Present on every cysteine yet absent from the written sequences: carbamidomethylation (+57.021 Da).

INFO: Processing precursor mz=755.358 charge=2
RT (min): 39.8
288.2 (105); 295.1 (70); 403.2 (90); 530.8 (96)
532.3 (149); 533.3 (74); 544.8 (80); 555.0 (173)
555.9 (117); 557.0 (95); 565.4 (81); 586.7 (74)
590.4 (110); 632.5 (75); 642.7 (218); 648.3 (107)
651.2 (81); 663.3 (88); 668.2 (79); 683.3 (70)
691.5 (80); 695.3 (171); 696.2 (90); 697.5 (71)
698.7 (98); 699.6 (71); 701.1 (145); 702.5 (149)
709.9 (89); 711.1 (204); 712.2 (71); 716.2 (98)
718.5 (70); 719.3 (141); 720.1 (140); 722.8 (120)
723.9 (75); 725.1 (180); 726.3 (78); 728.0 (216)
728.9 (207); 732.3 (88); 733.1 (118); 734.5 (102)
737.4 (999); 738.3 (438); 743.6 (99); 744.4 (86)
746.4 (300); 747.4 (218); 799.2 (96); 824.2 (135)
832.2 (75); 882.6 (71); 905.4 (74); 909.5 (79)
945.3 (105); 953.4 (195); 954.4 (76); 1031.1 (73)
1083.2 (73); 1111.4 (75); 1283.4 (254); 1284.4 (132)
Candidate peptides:
1. LISNEEEYEDIR	0.99
Monoisotopic mass: 1508.6995 Da; Cleavages seen: 8 of 11; Observed mass: 1508.701 Da
Explained peaks:
y2+	288.2
y3+	403.2
y4+	532.3
b6-H2O+	668.2
y5+	695.3
y5+ isotope	696.2
y11++	698.7
parent-H2O++	746.4
y6+	824.2
y7+	953.4
y7+ isotope	954.4
y10+	1283.4
y10+ isotope	1284.4

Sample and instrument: Proteolytic enzyme: trypsin. The spectra were recorded with CID fragmentation. Low-resolution MS/MS; allow 0.5 m/z on fragment masses.